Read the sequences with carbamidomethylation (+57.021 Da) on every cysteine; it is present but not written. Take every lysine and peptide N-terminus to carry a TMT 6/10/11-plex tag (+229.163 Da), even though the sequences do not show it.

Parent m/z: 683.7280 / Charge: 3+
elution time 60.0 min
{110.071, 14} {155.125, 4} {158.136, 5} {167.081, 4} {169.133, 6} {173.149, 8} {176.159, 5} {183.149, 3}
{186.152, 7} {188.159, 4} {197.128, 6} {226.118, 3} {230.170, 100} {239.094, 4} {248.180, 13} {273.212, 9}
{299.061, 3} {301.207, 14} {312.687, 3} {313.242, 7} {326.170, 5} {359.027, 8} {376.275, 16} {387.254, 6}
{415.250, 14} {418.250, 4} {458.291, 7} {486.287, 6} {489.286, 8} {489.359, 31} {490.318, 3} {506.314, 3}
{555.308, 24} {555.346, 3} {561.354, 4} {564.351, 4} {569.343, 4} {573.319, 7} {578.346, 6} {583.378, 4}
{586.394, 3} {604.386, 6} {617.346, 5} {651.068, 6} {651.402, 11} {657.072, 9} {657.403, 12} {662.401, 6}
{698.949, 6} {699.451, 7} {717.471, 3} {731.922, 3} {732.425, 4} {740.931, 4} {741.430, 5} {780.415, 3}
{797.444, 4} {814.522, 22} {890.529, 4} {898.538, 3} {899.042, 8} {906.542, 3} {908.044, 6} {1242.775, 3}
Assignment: ANAS(ph)PQKPLDLK (confidence 99%)
Formula: C80[13C]12H157N19[15N]3O27P; Error: -0.9 ppm; Matched intensity: 59%; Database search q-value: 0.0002; Precursor neutral mass: 2048.162 Da; Order taken from the database: P5-Q6
Marked peaks: intact tag at 230.170, a1 at 273.212, b1 at 301.207, int(PLD) at 326.170, y1 at 376.275, a2 at 387.254, b2 at 415.250, a3 at 458.291, b3 at 486.287, y2 at 489.359, b4-H3PO4 at 555.308, b7-H3PO4 2+ at 569.343, int(PQK) at 583.378, y6 2+ at 586.394, y3 at 604.386, prec-H3PO4 3+ at 651.068, prec-H3PO4 3+ 13C at 651.402, y8 2+ at 698.949, y8 2+ 13C at 699.451, y4 at 717.471, b10-H3PO4 2+ at 731.922, b10-H3PO4 2+ 13C at 732.425, b6-H3PO4 at 780.415, y5 at 814.522

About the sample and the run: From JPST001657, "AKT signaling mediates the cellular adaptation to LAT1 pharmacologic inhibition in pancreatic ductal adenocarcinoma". Biological source: Homo sapiens. The proteins had been digested by trypsin. The instrument in this experiment was Q Exactive.